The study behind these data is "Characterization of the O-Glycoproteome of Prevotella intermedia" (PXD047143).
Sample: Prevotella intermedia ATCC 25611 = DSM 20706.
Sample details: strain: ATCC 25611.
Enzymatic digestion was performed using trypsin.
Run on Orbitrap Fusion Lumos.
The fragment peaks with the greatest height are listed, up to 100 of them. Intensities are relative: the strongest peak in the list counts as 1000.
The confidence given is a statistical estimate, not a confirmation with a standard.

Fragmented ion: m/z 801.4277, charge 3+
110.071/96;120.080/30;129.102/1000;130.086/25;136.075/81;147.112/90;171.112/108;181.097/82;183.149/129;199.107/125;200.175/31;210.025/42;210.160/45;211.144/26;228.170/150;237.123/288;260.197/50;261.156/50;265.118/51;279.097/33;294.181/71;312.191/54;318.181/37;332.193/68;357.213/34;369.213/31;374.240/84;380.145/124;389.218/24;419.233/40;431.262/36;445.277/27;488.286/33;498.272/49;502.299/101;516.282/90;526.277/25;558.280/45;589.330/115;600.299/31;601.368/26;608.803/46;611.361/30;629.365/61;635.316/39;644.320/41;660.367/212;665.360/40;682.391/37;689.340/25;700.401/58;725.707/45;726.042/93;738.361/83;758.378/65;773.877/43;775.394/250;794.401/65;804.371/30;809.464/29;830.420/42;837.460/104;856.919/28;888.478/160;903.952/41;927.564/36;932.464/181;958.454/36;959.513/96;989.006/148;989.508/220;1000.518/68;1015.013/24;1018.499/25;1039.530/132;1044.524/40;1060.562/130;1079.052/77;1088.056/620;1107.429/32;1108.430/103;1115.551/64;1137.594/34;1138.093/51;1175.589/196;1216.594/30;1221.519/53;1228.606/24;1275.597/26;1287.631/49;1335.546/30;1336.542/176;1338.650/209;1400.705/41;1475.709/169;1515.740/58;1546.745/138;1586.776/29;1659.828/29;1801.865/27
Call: KVPTIGFIAHYDTALDASGANIK (0.99)
Modified residues: none; Molecular formula: C109H172N28O33; Error: -1.2 ppm; Intensity explained: 72%; From protein: Peptidase T (pepT, A0A2A6EH26); Precursor neutral mass: 2401.261 Da
What each peak is:
  147.112 y1+
  260.197 y2+
  374.240 y3+
  445.277 y4+
  502.299 y5+
  589.330 y6+
  660.367 y7+
  775.394 y8+
  888.478 y9+
  959.513 y10+
  1060.562 y11+
  1175.589 y12+
  1338.650 y13+
  1475.709 y14+
  738.361 y14++
  1546.745 y15+
  773.877 y15++
  1659.828 y16+
  830.420 y16++
  903.952 y17++
  932.464 y18++
  989.006 y19++
  1039.530 y20++
  1088.056 y21++
  725.707 y21+++
  1137.594 y22++
  228.170 b2+
  927.564 b9+
  1015.013 b20++
  129.102 y1-H2O+
  130.086 y1-NH3+
  357.213 y3-NH3+
  1079.052 y21-H2O++
  210.160 b2-H2O+
  211.144 b2-NH3+
  200.175 a2+
  171.112 internal-IG
  181.097 internal-PT-H2O
  199.107 internal-PT
  279.097 internal-YD
  294.181 internal-PTI-H2O
  312.191 internal-PTI
  318.181 internal-IGF
  369.213 internal-PTIG
  380.145 internal-YDT
  389.218 internal-GFIA
  431.262 internal-IGFI
  516.282 internal-PTIGF
  629.365 internal-PTIGFI
  110.071 imm(H)
  120.080 imm(F)
  136.075 imm(Y)
  726.042 y21+++ 13C
  989.508 y19++ 13C
  1138.093 y22++ 13C